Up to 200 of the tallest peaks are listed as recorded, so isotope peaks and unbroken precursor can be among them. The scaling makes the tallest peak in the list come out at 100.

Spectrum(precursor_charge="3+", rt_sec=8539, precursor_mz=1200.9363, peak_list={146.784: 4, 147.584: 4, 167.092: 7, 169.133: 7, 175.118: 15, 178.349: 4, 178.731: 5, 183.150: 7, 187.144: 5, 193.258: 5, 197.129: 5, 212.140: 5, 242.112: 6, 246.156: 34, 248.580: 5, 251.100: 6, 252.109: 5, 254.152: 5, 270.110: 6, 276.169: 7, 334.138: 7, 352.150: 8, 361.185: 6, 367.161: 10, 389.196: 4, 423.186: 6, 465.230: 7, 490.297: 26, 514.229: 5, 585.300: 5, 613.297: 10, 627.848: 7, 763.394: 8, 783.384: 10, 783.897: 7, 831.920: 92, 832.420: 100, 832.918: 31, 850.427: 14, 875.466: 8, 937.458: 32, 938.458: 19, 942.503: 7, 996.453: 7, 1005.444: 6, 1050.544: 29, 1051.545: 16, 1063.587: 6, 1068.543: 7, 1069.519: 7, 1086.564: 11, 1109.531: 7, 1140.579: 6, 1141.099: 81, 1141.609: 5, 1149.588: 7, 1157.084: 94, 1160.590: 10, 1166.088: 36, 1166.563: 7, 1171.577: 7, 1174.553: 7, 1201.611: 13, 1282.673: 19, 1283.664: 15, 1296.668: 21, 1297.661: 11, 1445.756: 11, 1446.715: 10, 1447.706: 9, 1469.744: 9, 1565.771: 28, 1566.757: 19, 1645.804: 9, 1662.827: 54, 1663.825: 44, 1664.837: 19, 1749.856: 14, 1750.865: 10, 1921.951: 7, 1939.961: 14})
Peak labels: y1+ (175.118), y4+ (490.297), y7+ (763.394), y8+ (850.427), y9+ (937.458), y10+ (1050.544), y11+ (1149.588), y12+ (1296.668), y15+ (1565.771), y15++ (783.384), y16+ (1662.827), y16++ (831.920), y17+ (1749.856), b2+ (251.100), b3+ (352.150), b4+ (465.230), b8+ (942.503), b10+ (1086.564), b12+ (1282.673), b13+ (1445.756), y16-NH3+ (1645.804), y21-H2O++ (1069.519), b3-H2O+ (334.138), b10-H2O+ (1068.543), internal PV-CO (169.133), internal PV (197.129), internal SGP (242.112), internal GH(cam) (252.109), internal GPV (254.152), internal PGD (270.110), internal PPGD (367.161), internal YSAT (423.186), internal PPGDF (514.229), internal PPGDFV (613.297), y16++ M+1 (832.420), y16++ M+2 (832.918), y9+ M+1 (938.458), y10+ M+1 (1051.545), y12+ M+1 (1297.661), y16+ M+1 (1663.825), y16+ M+2 (1664.837), y17+ M+1 (1750.865)
Best hit: SYTLLLGH(cam)SGPVYSATFSPPGDFVLSSSADTTIR
Probability correct: 0.70
Other contenders: something unlisted - 0.30

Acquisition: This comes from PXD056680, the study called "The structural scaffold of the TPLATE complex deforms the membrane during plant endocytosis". Source species: Arabidopsis thaliana. The sample was digested using trypsin.